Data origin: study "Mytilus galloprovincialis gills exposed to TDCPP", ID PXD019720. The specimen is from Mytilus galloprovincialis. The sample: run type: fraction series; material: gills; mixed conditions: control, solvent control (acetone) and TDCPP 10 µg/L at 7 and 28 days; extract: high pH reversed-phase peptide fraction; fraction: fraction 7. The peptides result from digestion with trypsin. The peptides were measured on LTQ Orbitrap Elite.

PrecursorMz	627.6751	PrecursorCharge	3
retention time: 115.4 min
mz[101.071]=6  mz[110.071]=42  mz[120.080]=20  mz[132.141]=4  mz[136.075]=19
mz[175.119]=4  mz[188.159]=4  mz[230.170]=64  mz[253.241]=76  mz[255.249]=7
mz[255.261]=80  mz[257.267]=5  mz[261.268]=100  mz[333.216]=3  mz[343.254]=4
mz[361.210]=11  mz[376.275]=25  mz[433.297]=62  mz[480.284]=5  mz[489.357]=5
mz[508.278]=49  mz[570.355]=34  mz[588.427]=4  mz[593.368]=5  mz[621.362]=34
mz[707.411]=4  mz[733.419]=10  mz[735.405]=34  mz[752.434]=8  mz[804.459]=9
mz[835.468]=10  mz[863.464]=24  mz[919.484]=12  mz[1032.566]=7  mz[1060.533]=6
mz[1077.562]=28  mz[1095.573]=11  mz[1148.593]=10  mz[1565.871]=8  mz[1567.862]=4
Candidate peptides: {"[TMT6plex]-MFINQVDAYHGK[TMT6plex]": "99%"}
Mods: a TMT 6/10/11-plex tag on the N-terminus and a TMT 6/10/11-plex tag on K12
Theoretical neutral mass: 1880.0020 Da
Explained intensity: 61%
Precursor neutral mass: 1880.003 Da
Fragment ions:
m/z 101.071: imm. Q
m/z 110.071: imm. H
m/z 120.080: imm. F
m/z 136.075: imm. Y
m/z 230.170: whole tag
m/z 333.216: a1
m/z 361.210: b1
m/z 376.275: y1
m/z 433.297: y2
m/z 480.284: a2
m/z 508.278: b2
m/z 570.355: y3
m/z 593.368: a3
m/z 621.362: b3
m/z 707.411: a4
m/z 733.419: y4
m/z 735.405: b4
m/z 804.459: y5
m/z 835.468: a5
m/z 863.464: b5
m/z 919.484: y6
m/z 1060.533: b7-NH3
m/z 1077.562: b7
m/z 1148.593: b8